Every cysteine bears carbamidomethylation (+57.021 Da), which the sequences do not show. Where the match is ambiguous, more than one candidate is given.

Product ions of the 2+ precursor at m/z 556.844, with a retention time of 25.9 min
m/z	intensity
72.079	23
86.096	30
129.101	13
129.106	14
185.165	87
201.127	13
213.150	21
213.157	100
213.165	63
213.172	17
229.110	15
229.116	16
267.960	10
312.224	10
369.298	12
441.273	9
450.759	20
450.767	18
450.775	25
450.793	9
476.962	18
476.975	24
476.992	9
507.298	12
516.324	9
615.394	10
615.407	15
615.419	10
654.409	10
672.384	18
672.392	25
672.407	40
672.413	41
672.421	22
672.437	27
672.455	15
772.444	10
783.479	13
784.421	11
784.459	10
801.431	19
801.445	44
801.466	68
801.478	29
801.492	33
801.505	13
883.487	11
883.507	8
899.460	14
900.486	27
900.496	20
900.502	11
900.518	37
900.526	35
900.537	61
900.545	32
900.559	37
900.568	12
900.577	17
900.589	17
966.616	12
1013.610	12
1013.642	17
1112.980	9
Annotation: 213.157 (b2), 185.165 (a2), 801.466 (y7), 672.413 (y6), 900.526 (y8), 86.096 (imm. L/I), 72.079 (imm. V), 450.767 (y8 2+), 129.101 (y1-H2O), 1013.610 (y9), 784.421 (y7-NH3), 312.224 (b3), 615.394 (y5), 516.324 (y4), 441.273 (b4), 883.507 (y8-NH3)
Peptide: VLVEGVNRVK
Chance of being right: 99%
Lower-ranked matches: -
Chemical formula: C49H89N15O14
Backbone bonds with an ion: 6 of 9
Protein match: Large ribosomal subunit protein uL24 (rplX, A0ABM9GSX6)
Species: Streptomyces globisporus
Measured neutral mass: 1111.673 Da
Order taken from the database: N7-K10

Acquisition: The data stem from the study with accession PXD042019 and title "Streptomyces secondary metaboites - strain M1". The sample derives from Streptomyces globisporus. A Streptomyces globisporus isolate (strain M1) from the rhizosphere of a traditional medicinal plant was characterised as a source of antimicrobial secondary metabolites. Its intracellular proteome from mycelium of a three-day broth culture was profiled by a single label-free shotgun proteomics run. Sample details: strain: M1 (rhizosphere isolate); material: mycelium (intracellular proteins); time: 3 days; extract: tryptic/Lys-C peptides of TCA-precipitated protein. Enzyme: trypsin. Acquisition instrument: TripleTOF 5600.